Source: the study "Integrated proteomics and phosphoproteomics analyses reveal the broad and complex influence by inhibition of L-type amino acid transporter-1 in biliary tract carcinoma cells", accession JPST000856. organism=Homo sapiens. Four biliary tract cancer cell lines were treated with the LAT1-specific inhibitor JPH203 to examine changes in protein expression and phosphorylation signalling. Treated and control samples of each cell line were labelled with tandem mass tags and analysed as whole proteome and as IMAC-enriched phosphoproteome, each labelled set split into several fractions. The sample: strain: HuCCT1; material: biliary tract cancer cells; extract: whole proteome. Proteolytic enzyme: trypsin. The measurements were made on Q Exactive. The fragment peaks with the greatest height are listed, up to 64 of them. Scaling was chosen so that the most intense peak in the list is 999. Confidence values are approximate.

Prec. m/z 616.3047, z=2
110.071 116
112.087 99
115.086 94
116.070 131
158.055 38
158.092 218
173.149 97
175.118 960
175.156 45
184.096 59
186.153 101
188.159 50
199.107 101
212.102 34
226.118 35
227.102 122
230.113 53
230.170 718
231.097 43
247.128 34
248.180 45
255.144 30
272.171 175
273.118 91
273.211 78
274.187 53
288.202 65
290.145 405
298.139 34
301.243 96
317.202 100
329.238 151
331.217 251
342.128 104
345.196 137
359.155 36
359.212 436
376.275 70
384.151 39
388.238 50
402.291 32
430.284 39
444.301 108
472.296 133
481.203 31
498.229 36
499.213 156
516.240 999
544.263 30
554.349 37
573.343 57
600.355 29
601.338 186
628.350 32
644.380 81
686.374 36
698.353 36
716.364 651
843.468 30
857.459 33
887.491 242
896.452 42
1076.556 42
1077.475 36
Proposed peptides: {"[TMT6plex]-EIEDPEDR": "99%"}
Modified residues: a TMT 6/10/11-plex tag on the N-terminus
Calculated monoisotopic mass: 1230.5931 Da
Precursor mass error: +1.4 ppm
Share of listed intensity explained: 67%
Bonds covered: 6 of 7
Source protein: Calnexin (CANX, P27824)
Residues: 275-282
Neutral mass: 1230.595 Da
Peak annotations: 112.087 = imm. R-NH3, 158.092 = y1-NH3, 175.118 = y1, 199.107 = internal PE-CO, 227.102 = internal PE, 230.170 = cleaved tag, 273.118 = y2-NH3, 290.145 = y2, 331.217 = a1, 342.128 = internal EDP, 359.212 = b1, 444.301 = a2, 472.296 = b2, 498.229 = y4-H2O, 499.213 = y4-NH3, 516.240 = y4, 573.343 = a3, 601.338 = b3, 698.353 = b4-H2O, 716.364 = b4